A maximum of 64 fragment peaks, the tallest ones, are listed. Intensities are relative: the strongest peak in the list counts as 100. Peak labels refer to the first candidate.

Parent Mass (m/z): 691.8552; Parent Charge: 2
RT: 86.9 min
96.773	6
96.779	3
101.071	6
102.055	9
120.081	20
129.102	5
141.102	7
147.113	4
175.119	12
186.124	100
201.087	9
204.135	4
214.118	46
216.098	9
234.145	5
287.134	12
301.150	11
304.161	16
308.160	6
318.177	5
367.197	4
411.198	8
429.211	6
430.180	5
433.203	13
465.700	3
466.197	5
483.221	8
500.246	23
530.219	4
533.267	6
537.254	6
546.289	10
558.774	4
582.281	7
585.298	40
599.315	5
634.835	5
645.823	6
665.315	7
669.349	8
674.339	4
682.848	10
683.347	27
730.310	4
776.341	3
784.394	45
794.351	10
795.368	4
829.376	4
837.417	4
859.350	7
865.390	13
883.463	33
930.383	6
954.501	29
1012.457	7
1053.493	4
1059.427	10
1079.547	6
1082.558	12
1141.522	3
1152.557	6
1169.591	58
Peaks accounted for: y1 +R 175.119, y2 +E 304.161, y3 +E 433.203, y4 +I 546.289, y5 +H 683.347, y6 +T 784.394, y7 +V 883.463, y8 +A 954.501, y9 +Q 1082.558, y10 +S 1169.591, y10++ 585.298, y11++ +V 634.835, b2 +[Carbamidomethyl]-GV 214.118, b3 +S 301.150, b4 +Q 429.211, b5 +A 500.246, b6 +V 599.315, b8 +TH 837.417, b10 +IE 1079.547, y2-NH3 287.134, y9-NH3++ 533.267, y10-NH3 1152.557, b4-H2O 411.198, b5-NH3 483.221, a2 186.124, parent-H2O++ 682.848, internal SQ 216.098, imm Q 101.071, imm E 102.055
Peptide call: [Carbamidomethyl]-GVSQAVTHIEER [80%]
Precursor neutral mass: 1381.696 Da

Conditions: The study examines how naturally resistant marine Synechococcus cyanobacteria resist infection by specialist and generalist cyanophages, and whether resistance acts outside the cell (blocking entry) or inside it (arrest during infection). Proteomics was run on cyanobacterial cultures infected with cyanophages, plus an uninfected culture. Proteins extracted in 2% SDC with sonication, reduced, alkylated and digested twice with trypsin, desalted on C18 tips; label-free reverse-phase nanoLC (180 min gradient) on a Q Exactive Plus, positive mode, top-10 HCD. Sample details: organism: Synechococcus; treatment: cyanophage infection. Digested with trypsin. Fragmentation mode: HCD.